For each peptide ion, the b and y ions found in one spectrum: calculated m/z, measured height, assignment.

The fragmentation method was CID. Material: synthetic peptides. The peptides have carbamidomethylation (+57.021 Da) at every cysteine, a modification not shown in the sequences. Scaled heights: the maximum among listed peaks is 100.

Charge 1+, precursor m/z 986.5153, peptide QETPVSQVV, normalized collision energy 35
345.21:2 "y3+";
359.16:3 "b3+";
432.25:6 "y4+";
456.21:1 "b4+";
531.31:1 "y5+";
555.28:15 "b5+";
628.37:87 "y6+";
642.31:7 "b6+";
729.41:41 "y7+";
770.37:28 "b7+";
858.46:1 "y8+";
869.44:100 "b8+"

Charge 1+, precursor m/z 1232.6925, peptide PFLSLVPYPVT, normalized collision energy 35
358.21:3 "b3+";
445.24:4 "b4+";
479.25:2 "y4+";
558.33:23 "b5+";
576.30:86 "y5+";
657.40:100 "b6+";
675.37:15 "y6+";
754.45:8 "b7+";
788.46:2 "y7+";
875.49:2 "y8+";
917.51:55 "b8+";
988.57:4 "y9+";
1014.57:6 "b9+";
1113.63:81 "b10+";
1135.64:1 "y10+"

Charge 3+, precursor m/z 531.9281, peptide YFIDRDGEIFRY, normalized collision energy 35
182.08:1 "y1+";
243.13:1 "y3++";
299.67:2 "y4++";
311.14:10 "b2+";
338.18:1 "y2+";
348.18:1 "b5++";
392.70:1 "y6++";
405.69:1 "b6++";
424.22:1 "b3+";
434.20:1 "b7++";
450.22:1 "y7++";
485.25:8 "y3+";
498.72:3 "b8++";
528.27:1 "y8++";
539.25:1 "b4+";
555.27:2 "b9++";
585.78:13 "y9++";
598.33:3 "y4+";
628.80:1 "b10++";
642.32:100 "y10++";
695.35:1 "b5+";
706.85:1 "b11++";
715.86:8 "y11++";
727.38:1 "y5+";
784.40:1 "y6+";
810.38:1 "b6+";
867.40:1 "b7+";
899.43:1 "y7+";
996.44:1 "b8+";
1109.53:1 "b9+"